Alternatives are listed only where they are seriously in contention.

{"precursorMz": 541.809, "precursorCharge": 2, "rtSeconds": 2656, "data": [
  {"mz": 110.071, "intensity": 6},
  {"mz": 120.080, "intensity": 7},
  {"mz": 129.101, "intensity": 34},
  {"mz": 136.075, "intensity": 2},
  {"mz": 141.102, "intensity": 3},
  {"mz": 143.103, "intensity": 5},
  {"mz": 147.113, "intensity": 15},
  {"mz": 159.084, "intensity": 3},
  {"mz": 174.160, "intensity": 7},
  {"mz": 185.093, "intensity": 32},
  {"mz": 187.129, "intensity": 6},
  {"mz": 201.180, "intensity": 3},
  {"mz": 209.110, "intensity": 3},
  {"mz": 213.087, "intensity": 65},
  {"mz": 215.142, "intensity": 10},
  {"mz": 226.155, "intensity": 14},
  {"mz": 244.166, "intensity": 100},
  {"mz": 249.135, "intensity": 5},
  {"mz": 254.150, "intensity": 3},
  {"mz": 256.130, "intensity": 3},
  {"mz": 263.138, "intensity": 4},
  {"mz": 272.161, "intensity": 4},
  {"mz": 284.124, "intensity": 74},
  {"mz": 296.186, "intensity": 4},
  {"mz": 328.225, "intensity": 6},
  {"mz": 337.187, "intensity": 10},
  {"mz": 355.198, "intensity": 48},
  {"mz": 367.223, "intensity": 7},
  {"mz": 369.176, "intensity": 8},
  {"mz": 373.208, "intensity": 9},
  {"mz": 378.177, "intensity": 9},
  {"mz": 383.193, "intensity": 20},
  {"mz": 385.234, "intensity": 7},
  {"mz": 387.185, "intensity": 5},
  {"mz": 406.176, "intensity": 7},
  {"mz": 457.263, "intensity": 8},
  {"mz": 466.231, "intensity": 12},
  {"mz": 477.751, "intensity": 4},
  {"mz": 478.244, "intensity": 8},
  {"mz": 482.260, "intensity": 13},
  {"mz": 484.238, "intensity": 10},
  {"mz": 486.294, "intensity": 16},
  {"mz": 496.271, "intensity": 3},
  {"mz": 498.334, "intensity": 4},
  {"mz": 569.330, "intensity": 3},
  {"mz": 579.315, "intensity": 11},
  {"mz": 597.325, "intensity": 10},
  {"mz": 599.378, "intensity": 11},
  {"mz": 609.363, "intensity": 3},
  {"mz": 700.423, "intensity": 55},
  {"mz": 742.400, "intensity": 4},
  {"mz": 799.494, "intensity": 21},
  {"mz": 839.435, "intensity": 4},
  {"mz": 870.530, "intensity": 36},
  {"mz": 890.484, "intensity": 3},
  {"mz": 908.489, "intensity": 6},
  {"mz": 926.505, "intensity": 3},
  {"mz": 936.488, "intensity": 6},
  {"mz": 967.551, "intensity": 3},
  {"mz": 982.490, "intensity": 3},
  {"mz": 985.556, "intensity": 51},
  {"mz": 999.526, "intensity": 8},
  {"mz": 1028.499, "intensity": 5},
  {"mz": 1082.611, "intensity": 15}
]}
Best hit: LSGEPILEPK
Chance of being right: 0.99
PTMs: none | Formula: C49H83N11O16 | Calculated mass: 1081.6019 Da | Backbone bonds with an ion: 6 of 9 | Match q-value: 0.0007 | Order taken from the database: L1-E4
Explained peaks: 129.101 y1-H2O | 147.113 y1 | 226.155 y2-H2O | 244.166 y2 | 284.124 int GEP | 355.198 y3-H2O | 369.176 b4-H2O | 373.208 y3 | 387.185 b4 | 466.231 b5-H2O | 484.238 b5 | 486.294 y4 | 569.330 a6 | 579.315 b6-H2O | 597.325 b6 | 599.378 y5 | 839.435 b8 | 936.488 b9 | 1082.611 p

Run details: For digestion, trypsin was used.